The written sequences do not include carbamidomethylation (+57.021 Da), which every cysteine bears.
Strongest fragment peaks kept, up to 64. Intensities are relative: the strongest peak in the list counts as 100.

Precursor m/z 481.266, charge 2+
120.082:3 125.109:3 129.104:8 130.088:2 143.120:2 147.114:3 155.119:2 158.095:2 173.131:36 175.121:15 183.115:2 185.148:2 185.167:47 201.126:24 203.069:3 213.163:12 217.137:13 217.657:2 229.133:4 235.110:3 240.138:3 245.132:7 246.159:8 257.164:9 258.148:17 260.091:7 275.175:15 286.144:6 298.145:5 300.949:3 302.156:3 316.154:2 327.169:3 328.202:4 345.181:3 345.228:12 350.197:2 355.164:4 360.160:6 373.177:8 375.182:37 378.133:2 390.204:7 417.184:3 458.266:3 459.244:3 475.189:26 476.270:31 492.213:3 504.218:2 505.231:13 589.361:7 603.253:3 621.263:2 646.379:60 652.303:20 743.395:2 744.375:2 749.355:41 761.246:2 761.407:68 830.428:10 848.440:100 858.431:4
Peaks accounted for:
y1-NH3: 158.10
a2: 173.13
y1: 175.12
b2-H2O: 183.12
b2: 201.13
internal-SD: 203.07
y2-NH3: 229.13
y2: 246.16
internal-SDG: 260.09
internal-DGL: 286.14
b3-H2O: 298.15
internal-GLM: 302.16
b3: 316.15
y3-NH3: 328.20
a4: 345.18
y3: 345.23
b4-H2O: 355.16
b4: 373.18
internal-DGLM: 417.18
y4-NH3: 459.24
y4: 476.27
y5: 589.36
y6: 646.38
y7-H2O: 743.40
y7-NH3: 744.38
y7: 761.41
y8-H2O: 830.43
y8: 848.44
Possible sequences:
1. ISDGLMVAR [firm]
Formula: C40H72N12O13S
Stretches of unproven order: none
Likely also present: LVPFDDQK [z=2] - y1 147.11, b2 213.16, y2 275.18, y3 390.20, y4 505.23, y5 652.30, y6 749.36

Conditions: Sample conditions: material: bacterial cells; medium: meat simulation medium; time: exponential growth phase. The protease here was trypsin. Precursors were fragmented using HCD; instrument: Q Exactive HF-X.